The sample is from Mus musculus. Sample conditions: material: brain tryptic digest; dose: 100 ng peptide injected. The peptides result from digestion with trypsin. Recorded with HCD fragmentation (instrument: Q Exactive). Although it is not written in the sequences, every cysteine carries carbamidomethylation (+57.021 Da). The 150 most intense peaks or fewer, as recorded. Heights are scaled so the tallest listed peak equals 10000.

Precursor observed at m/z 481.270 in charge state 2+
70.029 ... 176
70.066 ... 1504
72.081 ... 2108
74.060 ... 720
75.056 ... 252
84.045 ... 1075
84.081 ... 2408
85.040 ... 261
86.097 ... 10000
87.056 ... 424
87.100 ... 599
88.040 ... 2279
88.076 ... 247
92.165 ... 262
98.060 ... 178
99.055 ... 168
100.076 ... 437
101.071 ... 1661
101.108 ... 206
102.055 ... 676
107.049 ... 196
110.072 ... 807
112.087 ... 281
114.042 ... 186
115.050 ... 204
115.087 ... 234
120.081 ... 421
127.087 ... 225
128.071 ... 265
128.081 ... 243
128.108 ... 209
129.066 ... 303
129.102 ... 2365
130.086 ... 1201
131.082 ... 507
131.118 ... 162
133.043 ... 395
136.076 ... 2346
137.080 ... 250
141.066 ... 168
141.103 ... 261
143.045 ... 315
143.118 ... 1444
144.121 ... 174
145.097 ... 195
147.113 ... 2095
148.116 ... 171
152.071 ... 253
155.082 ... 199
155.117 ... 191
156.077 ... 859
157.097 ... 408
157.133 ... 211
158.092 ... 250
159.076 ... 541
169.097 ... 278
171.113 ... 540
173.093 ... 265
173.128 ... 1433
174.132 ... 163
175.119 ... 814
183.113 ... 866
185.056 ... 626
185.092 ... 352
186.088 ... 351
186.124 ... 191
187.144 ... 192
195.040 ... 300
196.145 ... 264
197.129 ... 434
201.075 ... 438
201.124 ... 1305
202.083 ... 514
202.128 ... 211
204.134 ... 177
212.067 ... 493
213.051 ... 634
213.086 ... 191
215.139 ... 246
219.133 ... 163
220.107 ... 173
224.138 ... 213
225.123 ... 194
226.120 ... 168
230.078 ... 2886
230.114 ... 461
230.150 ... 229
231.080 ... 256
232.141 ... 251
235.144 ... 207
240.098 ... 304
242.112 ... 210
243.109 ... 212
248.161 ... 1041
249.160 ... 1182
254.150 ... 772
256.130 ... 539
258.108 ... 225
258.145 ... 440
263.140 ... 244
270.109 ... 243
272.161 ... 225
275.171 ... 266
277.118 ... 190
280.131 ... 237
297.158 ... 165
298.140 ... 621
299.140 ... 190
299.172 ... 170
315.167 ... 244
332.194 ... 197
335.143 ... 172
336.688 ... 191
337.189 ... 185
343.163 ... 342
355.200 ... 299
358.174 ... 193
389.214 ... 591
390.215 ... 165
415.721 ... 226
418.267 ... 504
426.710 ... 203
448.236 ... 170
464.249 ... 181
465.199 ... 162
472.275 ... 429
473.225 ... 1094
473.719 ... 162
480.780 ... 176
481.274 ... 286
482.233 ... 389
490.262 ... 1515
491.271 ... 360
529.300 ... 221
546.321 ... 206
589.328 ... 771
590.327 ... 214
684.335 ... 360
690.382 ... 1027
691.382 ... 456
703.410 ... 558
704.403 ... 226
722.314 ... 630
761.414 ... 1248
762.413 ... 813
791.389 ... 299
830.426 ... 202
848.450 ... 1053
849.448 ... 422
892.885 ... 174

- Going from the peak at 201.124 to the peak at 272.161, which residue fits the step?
  Between the peaks lies a gap of 71.037, matching alanine (A), for which the residue mass is 71.037.

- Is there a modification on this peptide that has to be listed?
  No modifications to list.

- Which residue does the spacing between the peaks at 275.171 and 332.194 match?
  Observed difference: 57.023. Matching residue: glycine (G). Residue mass: 57.021.

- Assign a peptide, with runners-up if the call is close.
  LSATVTGGQK
ID confidence: very strong, 99%
Not ruled out: nothing close

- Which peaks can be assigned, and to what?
  - 86.097: L/I immonium
- 84.081: K-NH3 immonium
- 129.102: y1-H2O
- 72.081: V immonium
- 147.113: y1
- 101.071: Q immonium
- 490.262: y5
- 173.128: a2
- 201.124: b2
- 761.414: y8
- 130.086: y1-NH3
- 84.045: Q-NH3 immonium
- 848.450: y9
- 690.382: y7
- 183.113: b2-H2O
- 762.413: y8 isotope
- 254.150: b3-H2O
- 589.328: y6
- 74.060: T immonium
- 87.100: L/I immonium isotope
- 389.214: y4
- 691.382: y7 isotope
- 258.145: y2-NH3
- 472.275: b5
- 849.448: y9 isotope
- 355.200: b4-H2O
- 275.171: y2
- 315.167: y3-NH3
- 415.721: y9-H2O++
- 272.161: b3
- 590.327: y6 isotope
- 243.109: internal GGQ
- 202.128: b2 isotope
- 101.108: K immonium
- 830.426: y9-H2O
- 332.194: y3
- 336.688: y7-H2O++
- 148.116: y1 isotope
- 390.215: y4 isotope
- 174.132: a2 isotope

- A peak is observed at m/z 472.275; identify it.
  mz=472.275; ion=b5; description=the first 5 residues (LSATV), charge 1+